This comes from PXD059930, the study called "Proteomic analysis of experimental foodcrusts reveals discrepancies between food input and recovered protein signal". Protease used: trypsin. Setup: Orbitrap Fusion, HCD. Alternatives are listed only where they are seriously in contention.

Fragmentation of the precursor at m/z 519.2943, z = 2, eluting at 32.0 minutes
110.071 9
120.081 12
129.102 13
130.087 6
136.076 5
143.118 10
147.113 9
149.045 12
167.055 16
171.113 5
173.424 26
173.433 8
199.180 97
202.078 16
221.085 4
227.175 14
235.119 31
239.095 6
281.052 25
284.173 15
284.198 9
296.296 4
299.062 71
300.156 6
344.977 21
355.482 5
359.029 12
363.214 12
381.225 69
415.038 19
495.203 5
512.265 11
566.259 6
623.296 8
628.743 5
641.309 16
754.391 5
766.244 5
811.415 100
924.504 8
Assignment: LIGIEMPHK - confident
Modifications: none; Theoretical neutral mass: 1036.5739 Da; Precursor error: +0.1 ppm; Explained intensity: 62%; Backbone bonds with an ion: 8 of 8; Precursor neutral mass: 1036.574 Da
Fragment assignments: Imm-H 110.071, y1-H2O 129.102, y1-NH3 130.087, int(IG-CO) 143.118, y1 147.113, int(IG) 171.113, a2 199.180, b2 227.175, int(PH) 235.119, y2 284.173, b3 284.198, int(GIE) 300.156, y3-H2O 363.214, y3 381.225, int(EMPH) 495.203, y4 512.265, y5-H2O 623.296, y5 641.309, y6 754.391, y7 811.415, y8 924.504